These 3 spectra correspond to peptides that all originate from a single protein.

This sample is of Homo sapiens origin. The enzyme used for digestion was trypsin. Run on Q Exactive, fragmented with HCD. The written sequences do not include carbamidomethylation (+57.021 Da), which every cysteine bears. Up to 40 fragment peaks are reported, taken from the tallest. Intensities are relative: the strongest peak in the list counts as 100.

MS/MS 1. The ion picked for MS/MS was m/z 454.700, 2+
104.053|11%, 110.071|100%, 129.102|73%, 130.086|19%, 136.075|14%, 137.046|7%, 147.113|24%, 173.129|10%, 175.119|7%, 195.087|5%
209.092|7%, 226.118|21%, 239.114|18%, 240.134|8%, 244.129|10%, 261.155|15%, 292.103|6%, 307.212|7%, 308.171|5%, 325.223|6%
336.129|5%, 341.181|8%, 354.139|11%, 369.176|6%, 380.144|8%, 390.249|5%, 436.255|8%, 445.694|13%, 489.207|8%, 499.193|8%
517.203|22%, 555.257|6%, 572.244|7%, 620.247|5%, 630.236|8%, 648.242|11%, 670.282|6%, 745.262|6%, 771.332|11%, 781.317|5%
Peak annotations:
m/z 104.053: imm M
m/z 110.071: imm H
m/z 129.102: y1-H2O
m/z 130.086: y1-NH3
m/z 136.075: imm Y
m/z 147.113: y1
m/z 239.114: b2
m/z 244.129: y2-NH3
m/z 261.155: y2
m/z 336.129: b3-H2O
m/z 354.139: b3
m/z 380.144: internal TDY
m/z 445.694: precursor-H2O^2+
m/z 489.207: a4
m/z 499.193: b4-H2O
m/z 517.203: b4
m/z 555.257: y4
m/z 620.247: a5
m/z 630.236: b5-H2O
m/z 648.242: b5
m/z 670.282: y5
m/z 745.262: b6-NH3
m/z 771.332: y6
Possible identities:
1. HTDYMNK (0.99)

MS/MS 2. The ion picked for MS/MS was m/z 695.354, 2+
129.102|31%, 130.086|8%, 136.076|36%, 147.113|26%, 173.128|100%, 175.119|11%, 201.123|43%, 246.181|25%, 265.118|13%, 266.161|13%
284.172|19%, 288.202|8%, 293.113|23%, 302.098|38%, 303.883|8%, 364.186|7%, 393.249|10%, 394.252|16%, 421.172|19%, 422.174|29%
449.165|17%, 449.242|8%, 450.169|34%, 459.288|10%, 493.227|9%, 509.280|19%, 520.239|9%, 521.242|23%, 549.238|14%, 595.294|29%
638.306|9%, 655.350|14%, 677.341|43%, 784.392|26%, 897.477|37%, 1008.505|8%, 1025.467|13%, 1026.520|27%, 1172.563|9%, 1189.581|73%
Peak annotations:
m/z 129.102: y1-H2O
m/z 130.086: y1-NH3
m/z 136.076: imm Y
m/z 147.113: y1
m/z 173.128: a2
m/z 201.123: b2
m/z 265.118: internal YE-CO
m/z 266.161: y2-H2O
m/z 284.172: y2
m/z 293.113: internal YE
m/z 364.186: b3
m/z 394.252: y3-H2O
m/z 449.242: y7^2+
m/z 493.227: b4
m/z 595.294: y9^2+
m/z 655.350: y5
m/z 784.392: y6
m/z 897.477: y7
m/z 1008.505: y8-H2O
m/z 1026.520: y8
m/z 1172.563: y9-NH3
m/z 1189.581: y9
Possible identities:
1. TVYELENEKHK (0.99)

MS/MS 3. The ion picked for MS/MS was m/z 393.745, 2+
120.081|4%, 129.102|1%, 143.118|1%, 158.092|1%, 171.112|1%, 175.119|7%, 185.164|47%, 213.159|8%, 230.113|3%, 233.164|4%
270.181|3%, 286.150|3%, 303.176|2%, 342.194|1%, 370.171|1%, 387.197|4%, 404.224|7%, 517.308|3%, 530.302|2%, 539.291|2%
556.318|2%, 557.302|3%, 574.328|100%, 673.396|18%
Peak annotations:
m/z 143.118: internal GL-CO
m/z 158.092: y1-NH3
m/z 171.112: internal GL
m/z 175.119: y1
m/z 185.164: a2
m/z 213.159: b2
m/z 230.113: internal TQ
m/z 270.181: b3
m/z 286.150: y2-NH3
m/z 303.176: y2
m/z 387.197: y3-NH3
m/z 404.224: y3
m/z 517.308: y4
m/z 556.318: y5-H2O
m/z 557.302: y5-NH3
m/z 574.328: y5
m/z 673.396: y6
Possible identities:
1. LVGLTQR (0.99)

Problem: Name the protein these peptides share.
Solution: Filamin-A-interacting protein 1 (FILIP1, Q7Z7B0).

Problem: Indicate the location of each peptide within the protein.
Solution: TVYELENEKHK (179-189), HTDYMNK (190-196), LVGLTQR (335-341).

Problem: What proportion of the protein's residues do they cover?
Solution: 2% of the sequence (25 out of 1213 residues).